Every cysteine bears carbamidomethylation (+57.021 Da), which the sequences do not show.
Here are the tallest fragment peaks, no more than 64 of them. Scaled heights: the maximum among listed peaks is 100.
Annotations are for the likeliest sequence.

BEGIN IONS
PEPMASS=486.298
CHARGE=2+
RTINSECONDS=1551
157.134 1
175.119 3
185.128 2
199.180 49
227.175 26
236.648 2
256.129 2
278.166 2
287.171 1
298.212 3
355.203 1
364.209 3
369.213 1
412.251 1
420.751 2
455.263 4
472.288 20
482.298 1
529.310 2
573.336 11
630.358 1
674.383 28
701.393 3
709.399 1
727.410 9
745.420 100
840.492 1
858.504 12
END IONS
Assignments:
- internal-LA-CO, 157.134
- y1, 175.119
- internal-LA, 185.128
- a2, 199.180
- b2, 227.175
- y4(2+), 236.648
- y5-H2O(2+), 278.166
- y5(2+), 287.171
- b3, 298.212
- y7-H2O(2+), 364.209
- y8-H2O(2+), 420.751
- y4-NH3, 455.263
- y4, 472.288
- b5-H2O, 482.298
- y5, 573.336
- y6, 674.383
- y7-H2O, 727.410
- y7, 745.420
- y8-H2O, 840.492
- y8, 858.504
Rank 1: LLATTPSLR
Certainty: 99%
Explained intensity: 96% | Cleavages seen: 6 of 8 | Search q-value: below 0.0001

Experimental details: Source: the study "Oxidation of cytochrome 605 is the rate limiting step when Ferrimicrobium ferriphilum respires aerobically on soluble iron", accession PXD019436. Source organism: Ferrimicrobium acidiphilum DSM 19497. Sample details: strain: DSM 19497; material: cells. Proteins were proteolysed with trypsin. Recorded with HCD fragmentation (instrument: Orbitrap Fusion).